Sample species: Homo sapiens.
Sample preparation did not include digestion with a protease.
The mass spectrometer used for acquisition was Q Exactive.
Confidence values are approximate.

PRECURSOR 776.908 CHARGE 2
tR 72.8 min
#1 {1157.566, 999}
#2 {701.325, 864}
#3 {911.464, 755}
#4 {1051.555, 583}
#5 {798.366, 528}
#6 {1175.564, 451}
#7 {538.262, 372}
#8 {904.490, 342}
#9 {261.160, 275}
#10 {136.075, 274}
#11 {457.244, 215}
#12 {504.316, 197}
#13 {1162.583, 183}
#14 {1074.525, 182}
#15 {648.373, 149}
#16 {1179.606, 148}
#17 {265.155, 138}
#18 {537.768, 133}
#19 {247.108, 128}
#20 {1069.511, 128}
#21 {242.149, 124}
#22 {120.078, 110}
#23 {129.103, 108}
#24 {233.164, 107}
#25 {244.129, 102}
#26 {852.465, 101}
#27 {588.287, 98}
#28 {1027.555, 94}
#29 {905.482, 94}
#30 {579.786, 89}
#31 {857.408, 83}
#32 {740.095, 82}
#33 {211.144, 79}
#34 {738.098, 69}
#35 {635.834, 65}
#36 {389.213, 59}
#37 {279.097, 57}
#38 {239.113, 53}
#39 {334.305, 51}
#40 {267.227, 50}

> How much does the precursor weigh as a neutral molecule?
(m/z − 1.00728) × 2 = 1551.801 Da.

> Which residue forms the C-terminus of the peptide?
Phenylalanine (F).

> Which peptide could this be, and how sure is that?
THEAVYPLYTIVF (99%)

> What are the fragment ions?
265.155 -> y2+, 239.113 -> b2+, 538.262 -> b5+, 701.325 -> b6+, 911.464 -> b8+, 1074.525 -> b9+, 537.768 -> b9++, 1175.564 -> b10+, 588.287 -> b10++, 1157.566 -> b10-H2O+, 635.834 -> b11-H2O++, 211.144 -> int PL, 120.078 -> immonium F, 136.075 -> immonium Y

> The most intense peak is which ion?
mz=1157.566; ion=b10-H2O+; description=the first 10 residues (THEAVYPLYT), charge 1+ after loss of water

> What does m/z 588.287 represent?
m/z 588.287 is due to b10++, that is, the first 10 residues (THEAVYPLYT), charge 2+.